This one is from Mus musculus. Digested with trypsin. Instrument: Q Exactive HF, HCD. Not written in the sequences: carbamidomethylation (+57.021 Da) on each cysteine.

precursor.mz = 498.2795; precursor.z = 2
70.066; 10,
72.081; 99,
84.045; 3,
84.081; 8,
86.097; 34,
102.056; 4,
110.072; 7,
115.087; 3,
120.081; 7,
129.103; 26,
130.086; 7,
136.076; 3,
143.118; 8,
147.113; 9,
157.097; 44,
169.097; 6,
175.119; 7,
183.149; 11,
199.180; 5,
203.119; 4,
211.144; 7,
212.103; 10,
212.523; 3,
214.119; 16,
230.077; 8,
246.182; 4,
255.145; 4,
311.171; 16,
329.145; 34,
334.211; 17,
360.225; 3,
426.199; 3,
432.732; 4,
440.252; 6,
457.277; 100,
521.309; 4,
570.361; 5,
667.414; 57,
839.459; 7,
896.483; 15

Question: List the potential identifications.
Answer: VGGDPIPNVK
Certainty: secure, 99%
Alternative assignments: -

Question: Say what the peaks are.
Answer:
147.11	y1
246.18	y2
360.23	y3
457.28	y4
570.36	y5
667.41	y6
334.21	y6^2
839.46	y8
896.48	y9
157.10	b2
214.12	b3
329.15	b4
426.20	b5
130.09	y1-NH3
440.25	y4-NH3
129.10	a2
183.15	int(PI-CO)
211.14	int(PI)
212.10	int(PN)
230.08	int(GGD)
311.17	int(PNV)
521.31	int(PIPNV)
70.07	immonium P
72.08	immonium V
84.08	immonium K-NH3
86.10	immonium L/I

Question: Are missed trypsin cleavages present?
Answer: It has none.

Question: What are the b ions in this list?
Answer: b2, b3, b4 and b5.

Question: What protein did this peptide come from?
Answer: Titin (Ttn, A2ASS6), residues 9365 to 9374.

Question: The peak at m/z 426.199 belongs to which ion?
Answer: The peak at m/z 426.199 belongs to b5, i.e. the first 5 residues (VGGDP), charge 1+.